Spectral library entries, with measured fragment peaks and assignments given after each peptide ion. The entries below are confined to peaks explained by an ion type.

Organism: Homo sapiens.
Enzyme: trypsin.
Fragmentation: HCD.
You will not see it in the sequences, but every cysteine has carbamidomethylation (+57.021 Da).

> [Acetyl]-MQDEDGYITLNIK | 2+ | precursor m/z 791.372
m=129.102;h=66 y1-H2O
m=130.086;h=41 y1-NH3
m=136.075;h=53 Y immonium
m=146.063;h=100 a1
m=147.113;h=79 y1
m=174.058;h=78 b1
m=260.196;h=38 y2
m=302.118;h=15 b2
m=329.182;h=40 int. TLN
m=336.117;h=12 int. DGY
m=355.124;h=9 int. QDE-H2O
m=357.213;h=33 y3-NH3
m=373.133;h=16 int. QDE
m=374.239;h=77 y3
m=417.139;h=31 b3
m=442.265;h=14 int. ITLN
m=487.320;h=33 y4
m=546.183;h=8 b4
m=588.371;h=80 y5
m=695.846;h=11 y12-H2O(2+)
m=701.456;h=41 y6
m=921.541;h=30 y8
m=1036.564;h=30 y9
m=1280.627;h=10 y11
Reliability: near certain, 99%

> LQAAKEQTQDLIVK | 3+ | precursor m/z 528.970
m=101.072;h=4 Q immonium
m=102.056;h=4 E immonium
m=129.102;h=100 y1-H2O
m=130.087;h=16 y1-NH3
m=147.113;h=36 y1
m=225.124;h=18 b2-NH3
m=242.150;h=32 b2
m=246.181;h=23 y2
m=359.266;h=4 y3
m=472.351;h=9 y4
m=557.283;h=4 b10(2+)
m=587.377;h=8 y5
m=601.345;h=18 y10(2+)
m=636.861;h=10 y11(2+)
m=672.381;h=76 y12(2+)
m=715.441;h=4 y6
m=727.406;h=9 y13-H2O(2+)
m=727.898;h=34 y13-NH3(2+)
m=816.482;h=5 y7
m=944.539;h=5 y8
m=1073.583;h=17 y9
Reliability: near certain, 99%

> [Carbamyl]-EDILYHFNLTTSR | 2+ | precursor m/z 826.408
m=136.076;h=11 Y immonium
m=145.061;h=5 a1
m=158.093;h=4 y1-NH3
m=173.056;h=30 b1
m=175.119;h=16 y1
m=199.181;h=4 int. IL-CO
m=201.123;h=13 int. DI-CO
m=227.176;h=5 int. IL
m=229.119;h=6 int. DI
m=257.140;h=7 int. HF-CO
m=262.151;h=5 y2
m=273.134;h=7 int. YH-CO
m=285.135;h=8 int. HF
m=288.083;h=66 b2
m=301.130;h=18 int. YH
m=342.202;h=4 int. DIL
m=363.198;h=7 y3
m=373.172;h=50 a3
m=401.167;h=83 b3
m=414.215;h=6 int. LYH
m=448.197;h=5 int. YHF
m=464.246;h=12 y4
m=479.745;h=3 y8-NH3(2+)
m=488.254;h=43 y8(2+)
m=512.262;h=3 int. HFNL
m=514.250;h=24 b4
m=561.275;h=4 y9-NH3(2+)
m=569.786;h=17 y9(2+)
m=577.331;h=11 y5
m=626.326;h=5 y10(2+)
m=626.831;h=5 y10(2+)+i
m=674.345;h=5 y6-NH3
m=682.870;h=3 y11(2+)
m=683.372;h=4 y11(2+)+i
m=691.374;h=35 y6
m=814.374;h=5 b6
m=821.420;h=4 y7-NH3
m=838.442;h=84 y7
m=957.490;h=3 y8-H2O
m=958.474;h=9 y8-NH3
m=975.501;h=100 y8
m=1121.539;h=3 y9-NH3
m=1122.541;h=3 y9-NH3+i
m=1138.564;h=82 y9
m=1251.648;h=39 y10
m=1364.734;h=3 y11
Reliability: near certain, 99%